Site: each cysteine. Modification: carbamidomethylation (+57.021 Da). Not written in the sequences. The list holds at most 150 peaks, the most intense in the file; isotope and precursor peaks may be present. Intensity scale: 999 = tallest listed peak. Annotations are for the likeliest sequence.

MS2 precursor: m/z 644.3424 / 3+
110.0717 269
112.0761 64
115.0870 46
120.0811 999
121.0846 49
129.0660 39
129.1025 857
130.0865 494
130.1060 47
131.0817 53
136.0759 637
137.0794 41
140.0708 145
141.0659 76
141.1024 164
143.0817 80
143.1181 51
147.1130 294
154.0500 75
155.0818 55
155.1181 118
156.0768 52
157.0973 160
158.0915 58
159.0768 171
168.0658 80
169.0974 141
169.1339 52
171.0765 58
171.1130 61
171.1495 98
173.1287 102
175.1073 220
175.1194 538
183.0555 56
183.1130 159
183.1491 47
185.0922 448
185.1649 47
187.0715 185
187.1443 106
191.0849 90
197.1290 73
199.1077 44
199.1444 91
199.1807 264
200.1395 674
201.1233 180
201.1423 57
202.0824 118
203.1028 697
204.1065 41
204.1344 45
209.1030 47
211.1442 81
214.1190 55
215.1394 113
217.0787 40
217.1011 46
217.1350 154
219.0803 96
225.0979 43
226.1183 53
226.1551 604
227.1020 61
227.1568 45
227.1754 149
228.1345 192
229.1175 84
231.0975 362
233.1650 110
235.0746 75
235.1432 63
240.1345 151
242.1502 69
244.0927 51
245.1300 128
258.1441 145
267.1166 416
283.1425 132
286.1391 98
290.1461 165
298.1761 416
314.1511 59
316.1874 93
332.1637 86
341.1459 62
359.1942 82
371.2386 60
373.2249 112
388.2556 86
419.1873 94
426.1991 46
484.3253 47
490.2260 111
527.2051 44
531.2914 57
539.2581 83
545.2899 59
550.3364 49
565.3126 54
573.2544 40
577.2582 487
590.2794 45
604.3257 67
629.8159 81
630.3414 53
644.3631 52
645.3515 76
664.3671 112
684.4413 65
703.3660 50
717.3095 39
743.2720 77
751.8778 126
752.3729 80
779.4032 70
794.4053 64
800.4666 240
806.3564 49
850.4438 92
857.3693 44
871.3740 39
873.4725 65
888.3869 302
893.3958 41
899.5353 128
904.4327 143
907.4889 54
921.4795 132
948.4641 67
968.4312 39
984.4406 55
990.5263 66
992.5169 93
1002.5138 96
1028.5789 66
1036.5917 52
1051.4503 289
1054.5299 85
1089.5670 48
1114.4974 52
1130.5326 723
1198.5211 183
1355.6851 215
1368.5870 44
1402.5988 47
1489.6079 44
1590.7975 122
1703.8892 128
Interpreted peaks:
- 120.0811: F immonium
- 121.0846: F immonium iso1
- 129.1025: y1-H2O
- 130.0865: y1-NH3
- 130.1060: y1-H2O iso1
- 147.1130: y1
- 175.1073: a2
- 185.0922: b2-H2O
- 203.1028: b2
- 204.1065: b2 iso1
- 258.1441: y2-NH3
- 298.1761: b3-H2O
- 316.1874: b3
- 341.1459: int(PEN)
- 373.2249: int(FPK)
- 388.2556: y3
- 604.3257: y5
- 629.8159: y11++
- 751.8778: y13++
- 752.3729: y13++ iso1
- 904.4327: y8
- 1130.5326: y10
- 1355.6851: y12
Interpretation: TTLIFPKPENADTDLQK
Posterior probability: 0.99
Competing matches: none found
Modified residues: none | Formula: C86H139N21O29 | Calculated monoisotopic mass: 1930.0048 Da | Intensity explained: 31% | Bonds covered: 10 of 16 | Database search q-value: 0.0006 | Organism: Spodoptera frugiperda | Precursor neutral mass: 1930.005 Da

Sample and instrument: The study covers Spodoptera frugiperda and Trichoplusia ni. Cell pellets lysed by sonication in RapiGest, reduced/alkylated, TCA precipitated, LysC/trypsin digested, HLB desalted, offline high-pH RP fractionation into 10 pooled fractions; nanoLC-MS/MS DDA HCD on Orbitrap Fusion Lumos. Recorded for this sample: strain: Sf21; material: cells; extract: tryptic peptides, high pH reversed-phase prefractionated; method: MaxQuant Andromeda peak list, HCD FTMS. The digesting enzyme was trypsin. Multiply charged fragments may be listed at their singly charged m/z, since the data were charge-deconvoluted.